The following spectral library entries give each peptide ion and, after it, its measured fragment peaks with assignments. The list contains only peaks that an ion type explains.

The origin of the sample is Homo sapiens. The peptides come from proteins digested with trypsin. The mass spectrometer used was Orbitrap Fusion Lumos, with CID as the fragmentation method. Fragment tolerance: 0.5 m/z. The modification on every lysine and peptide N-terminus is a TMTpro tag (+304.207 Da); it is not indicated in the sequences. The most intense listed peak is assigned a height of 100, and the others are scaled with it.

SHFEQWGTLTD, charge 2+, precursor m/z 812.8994
• mass=467.1;height=27 "b5++"
• mass=560.1;height=37 "b6++"
• mass=588.7;height=50 "b7++"
• mass=639.1;height=78 "b8++"
• mass=676.3;height=11 "b3+"
• mass=692.2;height=23 "y6+"
• mass=695.7;height=78 "b9++"
• mass=746.2;height=100 "b10++"
• mass=803.7;height=47 "parent-H2O++"
• mass=805.1;height=21 "b4+"
• mass=933.4;height=39 "b5+"
• mass=1119.3;height=45 "b6+"
• mass=1176.4;height=22 "b7+"
Est. probability: 99%